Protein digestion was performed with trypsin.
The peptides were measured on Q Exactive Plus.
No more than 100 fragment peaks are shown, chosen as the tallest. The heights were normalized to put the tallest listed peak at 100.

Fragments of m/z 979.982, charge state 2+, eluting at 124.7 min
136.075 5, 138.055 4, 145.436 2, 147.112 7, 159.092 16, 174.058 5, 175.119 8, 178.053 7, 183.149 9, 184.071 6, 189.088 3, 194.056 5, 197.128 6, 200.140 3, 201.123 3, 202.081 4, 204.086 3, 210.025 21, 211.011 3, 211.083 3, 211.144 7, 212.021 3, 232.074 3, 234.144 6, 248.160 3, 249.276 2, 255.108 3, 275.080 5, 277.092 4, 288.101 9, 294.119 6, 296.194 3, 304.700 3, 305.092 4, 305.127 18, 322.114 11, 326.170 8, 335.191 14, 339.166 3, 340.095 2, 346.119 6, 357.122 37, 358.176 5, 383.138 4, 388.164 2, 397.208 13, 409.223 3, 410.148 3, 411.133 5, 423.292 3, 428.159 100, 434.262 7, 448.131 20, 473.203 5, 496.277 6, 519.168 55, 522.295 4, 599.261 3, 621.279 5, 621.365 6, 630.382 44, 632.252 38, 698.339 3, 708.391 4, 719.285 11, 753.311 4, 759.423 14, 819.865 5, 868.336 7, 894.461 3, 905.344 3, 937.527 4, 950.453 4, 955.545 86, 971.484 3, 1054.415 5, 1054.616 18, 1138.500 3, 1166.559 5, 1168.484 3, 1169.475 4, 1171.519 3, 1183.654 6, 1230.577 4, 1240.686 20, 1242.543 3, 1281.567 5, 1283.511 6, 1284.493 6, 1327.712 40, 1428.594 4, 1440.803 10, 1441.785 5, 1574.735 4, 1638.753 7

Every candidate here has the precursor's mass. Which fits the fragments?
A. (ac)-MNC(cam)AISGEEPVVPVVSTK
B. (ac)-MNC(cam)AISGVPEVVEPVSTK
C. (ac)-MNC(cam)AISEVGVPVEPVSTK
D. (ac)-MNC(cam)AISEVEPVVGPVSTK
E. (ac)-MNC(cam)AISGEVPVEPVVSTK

Answer E: (ac)-MNC(cam)AISGEVPVEPVVSTK. Matches (b and y ions) = 17 for A, 15 for B, 15 for C, 13 for D and 19 for E.

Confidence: 99%
Identified fragments: 147.112: y1; 174.058: b1; 189.088: internal ST; 197.128: internal VP; 201.123: internal IS; 232.074: internal C(cam)A; 248.160: y2; 275.080: internal NC(cam); 288.101: b2; 296.194: internal VPV; 326.170: internal EVP; 335.191: y3; 346.119: internal NC(cam)A; 434.262: y4; 448.131: b3; 519.168: b4; 522.295: internal PVEPV; 630.382: y6; 632.252: b5; 719.285: b6; 759.423: y7; 905.344: b8; 937.527: y9-H2O; 955.545: y9; 1054.616: y10; 1183.654: y11; 1240.686: y12; 1327.712: y13; 1440.803: y14